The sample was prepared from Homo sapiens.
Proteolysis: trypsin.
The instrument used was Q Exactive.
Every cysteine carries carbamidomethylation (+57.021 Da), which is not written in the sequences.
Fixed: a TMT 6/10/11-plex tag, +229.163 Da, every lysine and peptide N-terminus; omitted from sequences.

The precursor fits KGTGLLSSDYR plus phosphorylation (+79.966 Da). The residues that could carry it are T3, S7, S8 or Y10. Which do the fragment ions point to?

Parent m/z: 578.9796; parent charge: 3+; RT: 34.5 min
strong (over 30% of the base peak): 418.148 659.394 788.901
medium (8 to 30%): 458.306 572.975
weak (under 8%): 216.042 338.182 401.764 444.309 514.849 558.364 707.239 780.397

The modification resides on Y10; written in full, KGTGLLSSDY(ph)R. Y10, not S8, is consistent with y2 at 418.148 and b9^2+ at 659.394. The fragment evidence, y2 at 418.148, b7^2+ at 558.364 and b9^2+ at 659.394, agrees with Y10 but not with S7. On the basis of y2 at 418.148, b5^2+ at 458.306 and b9^2+ at 659.394, the site that fits is Y10, not T3.

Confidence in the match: 98%
Assigned peaks: 659.394 is b9^2+; 418.148 is y2; 572.975 is prec-H2O^3+; 458.306 is b5^2+; 514.849 is b6^2+; 707.239 is y5; 558.364 is b7^2+; 401.764 is b4^2+; 216.042 is imm. Y(ph)